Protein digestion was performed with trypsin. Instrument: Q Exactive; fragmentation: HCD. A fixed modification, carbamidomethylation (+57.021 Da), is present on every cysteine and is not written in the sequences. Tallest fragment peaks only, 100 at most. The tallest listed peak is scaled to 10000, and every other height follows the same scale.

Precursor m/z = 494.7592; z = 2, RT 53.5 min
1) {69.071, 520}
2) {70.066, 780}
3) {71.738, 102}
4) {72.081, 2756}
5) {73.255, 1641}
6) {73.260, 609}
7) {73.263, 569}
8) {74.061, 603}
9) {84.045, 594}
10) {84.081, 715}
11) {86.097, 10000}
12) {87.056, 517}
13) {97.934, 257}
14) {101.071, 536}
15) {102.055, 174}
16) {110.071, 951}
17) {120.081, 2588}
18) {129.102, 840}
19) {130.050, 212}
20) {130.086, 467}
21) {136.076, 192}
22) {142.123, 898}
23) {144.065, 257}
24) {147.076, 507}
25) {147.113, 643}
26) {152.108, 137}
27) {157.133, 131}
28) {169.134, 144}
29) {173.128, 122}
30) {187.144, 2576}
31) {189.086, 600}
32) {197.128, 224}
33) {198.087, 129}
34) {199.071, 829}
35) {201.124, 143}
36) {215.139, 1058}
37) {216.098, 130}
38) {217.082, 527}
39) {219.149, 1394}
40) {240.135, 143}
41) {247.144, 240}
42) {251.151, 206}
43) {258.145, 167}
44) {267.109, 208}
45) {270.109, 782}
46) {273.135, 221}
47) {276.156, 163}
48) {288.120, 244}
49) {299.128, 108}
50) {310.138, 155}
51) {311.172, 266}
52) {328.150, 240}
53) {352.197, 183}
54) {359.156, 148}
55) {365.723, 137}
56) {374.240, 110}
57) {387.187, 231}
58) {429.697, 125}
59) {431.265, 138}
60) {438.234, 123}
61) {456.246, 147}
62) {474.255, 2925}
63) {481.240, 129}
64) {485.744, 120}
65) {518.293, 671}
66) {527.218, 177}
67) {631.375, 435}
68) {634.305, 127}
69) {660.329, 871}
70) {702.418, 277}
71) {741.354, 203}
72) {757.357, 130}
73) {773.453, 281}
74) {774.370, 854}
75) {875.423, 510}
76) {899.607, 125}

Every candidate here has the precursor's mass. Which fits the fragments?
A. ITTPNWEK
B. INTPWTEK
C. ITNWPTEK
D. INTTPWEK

ITNWPTEK, listed as C.

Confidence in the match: 99%
Assigned peaks:
86.097,imm(L/I)
474.255,y4+
187.144,a2+
215.139,b2+
660.329,y5+
774.370,y6+
129.102,y1-H2O+
70.066,imm(P)
84.081,imm(K-NH3)
147.113,y1+
74.061,imm(T)
84.045,imm(E-H2O)
87.056,imm(N)
875.423,y7+
130.086,y1-NH3+
311.172,b3-H2O+
328.150,internal PTE
197.128,b2-H2O+
102.055,imm(E)
258.145,y2-H2O+
276.156,y2+
310.138,internal PTE-H2O
456.246,y4-H2O+
757.357,y6-NH3+
216.098,internal TN
198.087,internal TN-H2O
429.697,y7-NH3++